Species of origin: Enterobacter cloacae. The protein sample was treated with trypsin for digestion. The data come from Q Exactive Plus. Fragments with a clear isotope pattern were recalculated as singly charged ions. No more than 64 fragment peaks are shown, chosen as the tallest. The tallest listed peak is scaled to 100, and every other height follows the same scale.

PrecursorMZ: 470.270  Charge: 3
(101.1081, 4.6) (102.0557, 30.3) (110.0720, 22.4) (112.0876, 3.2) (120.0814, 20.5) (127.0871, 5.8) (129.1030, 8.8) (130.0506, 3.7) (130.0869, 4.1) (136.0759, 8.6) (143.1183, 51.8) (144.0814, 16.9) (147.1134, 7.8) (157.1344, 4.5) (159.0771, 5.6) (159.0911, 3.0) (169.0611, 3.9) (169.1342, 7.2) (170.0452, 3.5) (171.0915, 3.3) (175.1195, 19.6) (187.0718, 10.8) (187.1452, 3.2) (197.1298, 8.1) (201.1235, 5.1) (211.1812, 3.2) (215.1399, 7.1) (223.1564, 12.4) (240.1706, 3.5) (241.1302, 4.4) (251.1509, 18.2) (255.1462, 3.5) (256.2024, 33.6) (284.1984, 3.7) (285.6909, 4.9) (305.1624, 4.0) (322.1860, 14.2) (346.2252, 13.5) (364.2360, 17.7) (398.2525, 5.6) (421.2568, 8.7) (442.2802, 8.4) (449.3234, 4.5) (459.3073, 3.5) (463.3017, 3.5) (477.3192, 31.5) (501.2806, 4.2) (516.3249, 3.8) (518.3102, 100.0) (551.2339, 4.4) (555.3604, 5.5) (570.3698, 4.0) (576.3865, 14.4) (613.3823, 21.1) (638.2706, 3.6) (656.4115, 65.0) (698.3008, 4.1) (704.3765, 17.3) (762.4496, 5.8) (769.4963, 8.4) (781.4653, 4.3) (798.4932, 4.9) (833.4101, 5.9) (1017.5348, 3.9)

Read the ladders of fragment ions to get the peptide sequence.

The neutral mass is 1407.788 Da for the 3+ precursor at m/z 470.270.

y ladder as read from the C-terminus, with water plus a proton (19.018) as the base:
y1 175.1195: +156.1017 = R
y2 322.1860: +147.0665 = F
y3 421.2568: +99.0708 = V
y4 518.3102: +97.0534 = P
y 704.3765: +186.0663 = a gap (could be W, or A + D, or E + G, in either order)
y 833.4101: +129.0336 = E
Subtracting the last y ion from MH+: 575.39 = a gap of unknown composition

b ions, from the N-terminus, starting at a proton (1.007):
b2 251.1509: +250.1436 = a gap (could be H + L/I, in either order)
b3 364.2360: +113.0851 = L/I
b4 477.3192: +113.0832 = L/I
b5 576.3865: +99.0673 = V
b 762.4496: +186.0631 = a gap (could be W, or A + D, or E + G, in either order)

Between the cleavages of b 762.4496 and y 704.3765, by the precursor mass: 57.02 = G
Between the cleavages of b 762.4496 and y 518.3102, by the precursor mass: 129.04 = E

From these steps alone: [250.1436]LLVEGEPVFR. Mass does not tell L from I, so L stands for either.

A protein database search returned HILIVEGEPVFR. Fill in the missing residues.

HI accounts for the 250.1436 gap (calc. 250.143).
Calculated mass 1407.787 Da; observed 1407.788 Da.

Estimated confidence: 0.99
Assigned peaks:
E immonium 102.0557
H immonium 110.0720
R-NH3 immonium 112.0876
F immonium 120.0814
int. EG-CO 159.0771
int. EG-H2O 169.0611
int. PV-CO 169.1342
y1 175.1195
int. EG 187.0718
int. PV 197.1298
a2 223.1564
b2 251.1509
y2-NH3 305.1624
y2 322.1860
b3-H2O 346.2252
b3 364.2360
y3 421.2568
a4 449.3234
b4-H2O 459.3073
b4 477.3192
y4-NH3 501.2806
y4 518.3102
b5 576.3865
y6 704.3765
b7 762.4496
y7 833.4101